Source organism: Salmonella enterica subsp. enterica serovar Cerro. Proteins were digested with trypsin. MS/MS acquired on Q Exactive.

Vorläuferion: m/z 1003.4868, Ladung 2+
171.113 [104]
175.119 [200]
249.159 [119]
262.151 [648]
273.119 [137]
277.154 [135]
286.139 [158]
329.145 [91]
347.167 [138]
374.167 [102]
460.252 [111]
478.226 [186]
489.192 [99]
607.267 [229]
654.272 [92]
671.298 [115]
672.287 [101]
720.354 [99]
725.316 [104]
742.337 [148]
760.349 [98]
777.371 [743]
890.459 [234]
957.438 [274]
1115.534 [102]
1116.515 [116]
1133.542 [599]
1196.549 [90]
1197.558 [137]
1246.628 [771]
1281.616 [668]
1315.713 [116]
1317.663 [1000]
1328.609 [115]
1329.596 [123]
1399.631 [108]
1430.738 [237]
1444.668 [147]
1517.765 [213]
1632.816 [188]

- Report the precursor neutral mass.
  Mass (neutral) 2004.959 Da, computed as (m/z − 1.00728) × 2.

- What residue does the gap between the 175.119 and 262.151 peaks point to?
  Subtraction gives 87.032, which matches the residue mass of serine (S) (87.032).

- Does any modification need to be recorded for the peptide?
  None to report.

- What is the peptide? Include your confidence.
  1. TGNTDSLALENIGLETDSR	99%

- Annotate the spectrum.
  y1 +R 175.12; y2 +S 262.15; y4 +TD 478.23; y5 +E 607.27; y6 +L 720.35; y7 +G 777.37; y8 +I 890.46; y10 +EN 1133.54; y11 +L 1246.63; y12 +A 1317.66; y13 +L 1430.74; y14 +S 1517.77; y15 +D 1632.82; b3 +TGN 273.12; b4 +T 374.17; b5 +D 489.19; b8 +SLA 760.35; b11 +LEN 1116.52; y10-H2O 1115.53; b7-H2O 671.30; b7-NH3 672.29; b8-H2O 742.34; int(IG) 171.11

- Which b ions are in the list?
  b3, b4, b5, b8 and b11.